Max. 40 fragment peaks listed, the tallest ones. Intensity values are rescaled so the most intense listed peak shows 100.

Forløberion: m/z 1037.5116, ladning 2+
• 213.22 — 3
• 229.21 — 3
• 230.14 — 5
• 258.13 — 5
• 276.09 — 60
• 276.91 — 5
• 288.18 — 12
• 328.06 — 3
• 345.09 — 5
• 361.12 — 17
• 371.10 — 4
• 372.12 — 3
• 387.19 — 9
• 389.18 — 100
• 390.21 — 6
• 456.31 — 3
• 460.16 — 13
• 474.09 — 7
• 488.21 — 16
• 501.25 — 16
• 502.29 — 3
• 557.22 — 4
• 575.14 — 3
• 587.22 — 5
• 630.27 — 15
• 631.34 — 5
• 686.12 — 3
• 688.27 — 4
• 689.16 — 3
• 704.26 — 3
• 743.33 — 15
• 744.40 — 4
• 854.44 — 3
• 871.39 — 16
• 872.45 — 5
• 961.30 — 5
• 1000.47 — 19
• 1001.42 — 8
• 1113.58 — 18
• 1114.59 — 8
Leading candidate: C(cam)DLVSEQELEQLENVLR, very strong, 99%
Mods: carbamidomethylation on C1; Calculated mass: 2073.0048 Da; Error: +1.8 ppm; Matched intensity: 87%; Cleavages seen: 13 of 16; From protein: Zinc chaperone YciC (yciC, P94400)
Explained peaks:
* 258.13 = b(2)-H2O+
* 276.09 = b(2)+
* 288.18 = y(2)+
* 361.12 = a(3)+
* 371.10 = b(3)-H2O+
* 387.19 = y(3)+
* 389.18 = b(3)+
* 390.21 = b(3)+ isotope
* 460.16 = a(4)+
* 488.21 = b(4)+
* 501.25 = y(4)+
* 502.29 = y(4)+ isotope
* 575.14 = b(5)+
* 630.27 = y(5)+
* 631.34 = y(5)+ isotope
* 704.26 = b(6)+
* 743.33 = y(6)+
* 744.40 = y(6)+ isotope
* 854.44 = y(7)-NH3+
* 871.39 = y(7)+
* 872.45 = y(7)+ isotope
* 961.30 = b(8)+
* 1000.47 = y(8)+
* 1001.42 = y(8)+ isotope
* 1113.58 = y(9)+
* 1114.59 = y(9)+ isotope

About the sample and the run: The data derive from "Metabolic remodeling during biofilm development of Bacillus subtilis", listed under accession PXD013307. Species: Bacillus subtilis subsp. subtilis NCIB 3610 = ATCC 6051 = DSM 10. Conditions of this sample: strain: NCIB 3610; material: pellicle biofilm cells; time: 32 h. Digestion: trypsin. Acquired with HCD fragmentation. Fragment m/z values are accurate only to about 0.5.